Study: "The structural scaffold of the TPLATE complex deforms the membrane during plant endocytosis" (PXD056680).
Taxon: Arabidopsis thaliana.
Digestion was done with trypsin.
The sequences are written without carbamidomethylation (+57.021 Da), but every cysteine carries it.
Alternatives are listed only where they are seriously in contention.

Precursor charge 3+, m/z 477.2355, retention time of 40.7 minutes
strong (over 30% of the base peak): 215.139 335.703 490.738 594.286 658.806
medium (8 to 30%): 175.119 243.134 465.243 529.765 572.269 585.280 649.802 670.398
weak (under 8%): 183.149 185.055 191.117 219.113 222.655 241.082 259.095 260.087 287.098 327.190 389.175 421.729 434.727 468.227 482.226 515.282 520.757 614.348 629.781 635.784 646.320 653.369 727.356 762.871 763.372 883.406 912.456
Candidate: LEEESGDPELRR (near certain)
Modifications: none
Formula: C58H96N18O24
Monoisotopic mass: 1428.6845 Da
Mass error: +0.1 ppm
Share of listed intensity explained: 76%
Residues whose order the peaks leave open: G6-D7, P8-E9, L10-R11
Peak identities: 175.119 -> y1; 215.139 -> a2; 222.655 -> y3^2+; 243.134 -> b2; 260.087 -> internal SGD; 327.190 -> y5-17^2+; 335.703 -> y5^2+; 421.729 -> y7^2+; 465.243 -> y8^2+; 520.757 -> y9-18^2+; 529.765 -> y9^2+; 585.280 -> y10-18^2+; 594.286 -> y10^2+; 649.802 -> y11-18^2+; 653.369 -> y5-17; 658.806 -> y11^2+; 670.398 -> y5; 912.456 -> y8-17